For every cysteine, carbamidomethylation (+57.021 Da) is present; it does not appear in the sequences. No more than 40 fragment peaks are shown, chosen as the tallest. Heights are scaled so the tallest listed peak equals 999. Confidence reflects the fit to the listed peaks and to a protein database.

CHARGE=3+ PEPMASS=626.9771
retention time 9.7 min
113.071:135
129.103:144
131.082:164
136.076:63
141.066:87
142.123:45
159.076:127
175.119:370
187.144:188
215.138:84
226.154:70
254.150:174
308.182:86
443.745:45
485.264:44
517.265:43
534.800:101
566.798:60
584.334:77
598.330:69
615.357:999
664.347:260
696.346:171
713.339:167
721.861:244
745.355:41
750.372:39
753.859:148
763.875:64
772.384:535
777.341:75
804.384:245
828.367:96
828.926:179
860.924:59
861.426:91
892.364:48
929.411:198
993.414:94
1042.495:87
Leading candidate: GTLTDCVVM(ox)RDPNTKR
Chance of being right: 99%
Precursor mass error: +0.4 ppm
Intensity explained: 77%
Backbone bonds with an ion: 9 of 15
Observed mass: 1877.909 Da
Ions assigned:
y1 175.119
y5 615.357
y5^2 308.182
y7^2 443.745
y8^2 517.265
y9^2 566.798
y11^2 696.346
y12^2 753.859
y13^2 804.384
y14^2 860.924
b2 159.076
y5-NH3 598.330
y8-CH4SO^2 485.264
y9-CH4SO^2 534.800
y11-CH4SO^2 664.347
y12-CH4SO^2 721.861
y12-NH3^2 745.355
y13-CH4SO^2 772.384
y14-CH4SO^2 828.926
b2-H2O 141.066
b3-H2O 254.150
a2 131.082
internal-TL-CO 187.144
internal-TL 215.138
y14^2 isotope 861.426

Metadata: The sample derives from Homo sapiens. Sample conditions: strain: HUVEC (primary human umbilical vein endothelial cells); material: endothelial cells; treatment: interleukin 1-beta; extract: nuclear protein fraction; method: label-free DDA, Q Exactive. Peptide fragmentation: HCD.